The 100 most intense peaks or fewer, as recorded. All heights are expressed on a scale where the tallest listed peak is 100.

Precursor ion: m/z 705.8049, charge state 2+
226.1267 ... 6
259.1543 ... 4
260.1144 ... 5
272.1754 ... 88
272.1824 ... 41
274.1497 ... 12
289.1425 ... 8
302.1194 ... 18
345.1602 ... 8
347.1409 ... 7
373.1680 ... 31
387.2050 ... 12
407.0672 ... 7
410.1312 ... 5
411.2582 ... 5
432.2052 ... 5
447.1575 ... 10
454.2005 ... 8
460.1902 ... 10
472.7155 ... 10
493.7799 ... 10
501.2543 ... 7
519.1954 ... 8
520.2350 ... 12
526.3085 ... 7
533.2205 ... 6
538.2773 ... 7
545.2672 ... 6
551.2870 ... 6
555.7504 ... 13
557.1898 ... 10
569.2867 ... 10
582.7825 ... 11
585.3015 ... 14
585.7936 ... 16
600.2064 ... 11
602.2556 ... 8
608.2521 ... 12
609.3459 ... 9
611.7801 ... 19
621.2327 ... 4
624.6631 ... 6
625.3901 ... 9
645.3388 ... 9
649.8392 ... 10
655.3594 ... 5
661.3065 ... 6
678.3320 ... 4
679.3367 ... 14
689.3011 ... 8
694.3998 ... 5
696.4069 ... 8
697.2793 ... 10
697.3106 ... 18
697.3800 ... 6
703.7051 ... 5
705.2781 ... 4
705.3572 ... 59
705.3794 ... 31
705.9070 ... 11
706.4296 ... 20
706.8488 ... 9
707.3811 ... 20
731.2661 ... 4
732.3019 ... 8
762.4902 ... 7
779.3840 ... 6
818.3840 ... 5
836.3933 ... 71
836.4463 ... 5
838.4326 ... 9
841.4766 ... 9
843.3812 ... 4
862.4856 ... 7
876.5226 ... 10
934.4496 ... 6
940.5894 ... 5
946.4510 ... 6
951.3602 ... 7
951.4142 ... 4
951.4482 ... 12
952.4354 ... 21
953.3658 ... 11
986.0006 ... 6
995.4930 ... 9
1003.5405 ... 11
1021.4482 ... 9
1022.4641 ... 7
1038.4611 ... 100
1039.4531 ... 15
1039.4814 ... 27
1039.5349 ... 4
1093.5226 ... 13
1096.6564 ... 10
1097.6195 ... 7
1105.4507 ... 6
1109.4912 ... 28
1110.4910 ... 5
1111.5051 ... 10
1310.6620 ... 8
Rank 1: (ac)-AGMASDGTQYDPR
Match confidence: 99%
Mods: acetylation on the N-terminus | Precursor error: +5.0 ppm | Share of listed intensity explained: 30% | Measured neutral mass: 1409.595 Da | Residues the ladder does not order: A1-M3, Q9-Y10, P12-R13
Fragment ions:
272.1754 → y2
302.1194 → b3
347.1409 → int. GMAS
387.2050 → y3
460.1902 → b5
661.3065 → y5-17
678.3320 → y5
697.2793 → p-17^2+
779.3840 → y6
818.3840 → y7-18
836.3933 → y7
951.4142 → y8
1021.4482 → y9-17
1038.4611 → y9
1109.4912 → y10
1110.4910 → y10 iso1

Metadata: The sample was obtained from Arabidopsis thaliana. Experimental condition: material: seedlings; time: 10 days; extract: anti-GFP immunoprecipitation. The peptides result from digestion with trypsin. Fragmentation was carried out by CID, with timsTOF Pro as the instrument.